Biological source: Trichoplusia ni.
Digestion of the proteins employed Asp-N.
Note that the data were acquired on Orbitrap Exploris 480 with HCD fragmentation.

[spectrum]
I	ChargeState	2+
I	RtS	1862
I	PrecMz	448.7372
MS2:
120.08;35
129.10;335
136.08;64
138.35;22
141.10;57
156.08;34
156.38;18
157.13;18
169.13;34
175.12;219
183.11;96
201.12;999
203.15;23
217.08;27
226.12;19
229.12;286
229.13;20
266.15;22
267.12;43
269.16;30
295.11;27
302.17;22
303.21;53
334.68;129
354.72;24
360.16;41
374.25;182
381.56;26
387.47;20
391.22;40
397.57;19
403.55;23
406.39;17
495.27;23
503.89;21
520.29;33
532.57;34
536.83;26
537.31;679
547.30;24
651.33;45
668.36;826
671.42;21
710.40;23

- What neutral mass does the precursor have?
  895.460 Da, calculated as (m/z − 1.00728) × 2.

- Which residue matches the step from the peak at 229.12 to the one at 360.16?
  Here the gap is 131.04, a match for methionine (M) with its residue mass of 131.04.

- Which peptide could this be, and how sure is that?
  - DLMYAKR, 99%

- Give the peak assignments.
  m/z 201.12: a2
m/z 668.36: y5
m/z 537.31: y4
m/z 229.12: b2
m/z 175.12: y1
m/z 374.25: y3
m/z 334.68: y5²⁺
m/z 136.08: immonium Y
m/z 303.21: y2
m/z 651.33: y5-NH3
m/z 267.12: internal MY-CO
m/z 360.16: b3
m/z 391.22: y6²⁺
m/z 520.29: y4-NH3
m/z 269.16: y4²⁺
m/z 295.11: internal MY

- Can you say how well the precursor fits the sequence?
  Using the theoretical m/z of 448.7366, one obtains an error of +1.4 ppm.

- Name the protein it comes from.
  Tubulin alpha chain (LOC113497986, A0A2H4WW89), residues 396 to 402 (shared; other genes: 3).

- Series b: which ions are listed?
  b2 and b3.